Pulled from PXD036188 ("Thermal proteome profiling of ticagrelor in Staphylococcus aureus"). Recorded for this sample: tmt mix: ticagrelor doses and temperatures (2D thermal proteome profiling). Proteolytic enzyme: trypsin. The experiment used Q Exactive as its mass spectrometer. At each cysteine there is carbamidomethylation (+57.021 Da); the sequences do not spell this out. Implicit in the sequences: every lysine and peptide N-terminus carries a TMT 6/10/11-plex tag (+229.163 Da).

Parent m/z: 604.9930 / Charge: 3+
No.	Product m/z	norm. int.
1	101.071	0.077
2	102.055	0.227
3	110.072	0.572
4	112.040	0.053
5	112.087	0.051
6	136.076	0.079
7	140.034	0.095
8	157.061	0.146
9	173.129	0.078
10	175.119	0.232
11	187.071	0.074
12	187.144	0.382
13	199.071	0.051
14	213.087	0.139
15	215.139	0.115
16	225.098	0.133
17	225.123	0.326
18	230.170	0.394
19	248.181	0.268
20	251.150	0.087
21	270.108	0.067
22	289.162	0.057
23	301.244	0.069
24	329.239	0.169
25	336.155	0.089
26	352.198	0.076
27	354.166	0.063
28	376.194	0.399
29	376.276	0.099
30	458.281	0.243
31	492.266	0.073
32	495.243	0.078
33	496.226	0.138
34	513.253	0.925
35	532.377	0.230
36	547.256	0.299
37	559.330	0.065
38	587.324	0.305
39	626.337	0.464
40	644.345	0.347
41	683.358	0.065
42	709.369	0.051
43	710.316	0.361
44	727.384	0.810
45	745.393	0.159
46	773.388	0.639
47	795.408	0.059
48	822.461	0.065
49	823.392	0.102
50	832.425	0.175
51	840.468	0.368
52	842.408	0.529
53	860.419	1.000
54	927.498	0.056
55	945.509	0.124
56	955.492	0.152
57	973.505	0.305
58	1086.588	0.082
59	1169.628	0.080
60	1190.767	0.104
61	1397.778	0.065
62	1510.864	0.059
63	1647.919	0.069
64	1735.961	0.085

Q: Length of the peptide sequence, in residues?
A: 14 residues.

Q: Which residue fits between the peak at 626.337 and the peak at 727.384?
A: The interval measures 101.047 and matches threonine (T), residue mass 101.048.

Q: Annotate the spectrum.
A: imm. E at 102.055, imm. H at 110.072, imm. R-NH3 at 112.087, y1 at 175.119, internal EG at 187.071, internal LT-CO at 187.144, internal LT at 215.139, internal HS at 225.098, cleaved tag at 230.170, internal IH at 251.150, y2 at 289.162, a1 at 301.244, b1 at 329.239, internal TIH at 352.198, y3 at 376.194, b2 at 458.281, y4-H2O at 495.243, y4-NH3 at 496.226, y4 at 513.253, a3 at 559.330, b3 at 587.324, y5 at 626.337, b4 at 644.345, y6-H2O at 709.369, y6 at 727.384, a5 at 745.393, b5 at 773.388, y7-H2O at 822.461, a6 at 832.425, y7 at 840.468, b6-H2O at 842.408, b6 at 860.419, a7 at 945.509, b7-H2O at 955.492, b7 at 973.505, b8 at 1086.588, y10 at 1169.628

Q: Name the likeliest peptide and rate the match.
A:
#1 VEEGESLLTIHSNR, 99%

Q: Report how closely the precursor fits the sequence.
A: Calculated m/z 604.9933 implies an error of -0.5 ppm.

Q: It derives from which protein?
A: Pyrimidine-nucleoside phosphorylase (pdp, Q99SC3), residues 388 to 401.

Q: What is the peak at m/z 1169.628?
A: The peak at m/z 1169.628 is assigned to y10, which represents the last 10 residues (ESLLTIHSNR), charge 1+.

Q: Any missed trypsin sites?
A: It has none.